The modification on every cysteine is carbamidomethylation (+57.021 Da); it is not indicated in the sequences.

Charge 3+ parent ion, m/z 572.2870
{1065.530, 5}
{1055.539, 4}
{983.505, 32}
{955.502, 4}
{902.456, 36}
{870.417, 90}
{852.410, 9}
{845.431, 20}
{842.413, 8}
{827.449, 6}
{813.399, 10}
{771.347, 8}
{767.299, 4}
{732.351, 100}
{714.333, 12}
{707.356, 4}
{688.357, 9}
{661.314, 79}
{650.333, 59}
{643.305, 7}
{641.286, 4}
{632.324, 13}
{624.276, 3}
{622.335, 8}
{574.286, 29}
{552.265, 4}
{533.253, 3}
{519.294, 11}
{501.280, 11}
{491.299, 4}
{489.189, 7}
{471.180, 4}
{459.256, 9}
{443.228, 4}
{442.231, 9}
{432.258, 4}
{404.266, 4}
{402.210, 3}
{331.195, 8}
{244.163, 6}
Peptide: KGFVSMYGLASDQSPK
Conf.: 0.99
Other contenders: nothing close
Mods: none
Bonds covered: 11 of 15
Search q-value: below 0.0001
Protein's organism: Flavobacterium johnsoniae
Peak labels: 244.163: y2, 331.195: y3, 404.266: a4, 432.258: b4, 442.231: y4-NH3, 443.228: y9-NH3 2+, 459.256: y4, 491.299: a5, 501.280: b5-H2O, 519.294: b5, 574.286: y5, 622.335: a6, 632.324: b6-H2O, 643.305: y6-H2O, 650.333: b6, 661.314: y6, 714.333: y7-H2O, 732.351: y7, 813.399: b7, 845.431: y8, 852.410: b8-H2O, 870.417: b8, 902.456: y9, 955.502: a9, 983.505: b9, 1065.530: y10

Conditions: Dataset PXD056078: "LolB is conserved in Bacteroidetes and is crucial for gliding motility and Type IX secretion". Sample: Flavobacterium johnsoniae. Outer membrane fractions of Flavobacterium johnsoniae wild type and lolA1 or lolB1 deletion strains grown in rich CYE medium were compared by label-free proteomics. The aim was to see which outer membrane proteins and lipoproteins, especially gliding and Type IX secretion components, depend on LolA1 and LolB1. Digestion was done with trypsin. Instrument: timsTOF Pro.